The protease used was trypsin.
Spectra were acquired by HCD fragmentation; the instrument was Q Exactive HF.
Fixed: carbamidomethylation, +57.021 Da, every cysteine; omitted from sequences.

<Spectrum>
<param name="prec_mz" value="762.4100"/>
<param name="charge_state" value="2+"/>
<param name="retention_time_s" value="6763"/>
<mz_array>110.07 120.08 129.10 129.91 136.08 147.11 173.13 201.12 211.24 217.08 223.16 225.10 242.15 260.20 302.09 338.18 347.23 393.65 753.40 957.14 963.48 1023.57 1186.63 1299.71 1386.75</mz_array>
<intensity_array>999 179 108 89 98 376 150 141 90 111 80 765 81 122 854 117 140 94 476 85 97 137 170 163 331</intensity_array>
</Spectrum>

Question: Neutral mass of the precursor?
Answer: 1522.805 Da, obtained as 2 × (m/z − 1.00728).

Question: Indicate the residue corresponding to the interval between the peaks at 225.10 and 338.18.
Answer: The distance between the peaks is 113.08, which fits the residue mass of leucine or isoleucine (L/I), 113.08.

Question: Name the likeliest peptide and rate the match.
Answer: HSLYDFLSTLSIK (0.99)

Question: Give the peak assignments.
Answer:
m/z 110.07: imm(H)
m/z 225.10: b2+
m/z 753.40: p-H2O++
m/z 147.11: y1+
m/z 1386.75: y12+
m/z 120.08: imm(F)
m/z 1186.63: y10+
m/z 1299.71: y11+
m/z 173.13: int(SL-CO)
m/z 201.12: int(SL)
m/z 347.23: y3+
m/z 1023.57: y9+
m/z 260.20: y2+
m/z 338.18: b3+
m/z 129.10: y1-H2O+
m/z 136.08: imm(Y)

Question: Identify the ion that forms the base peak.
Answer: The ion imm(H) accounts for m/z 110.07: the immonium ion of histidine.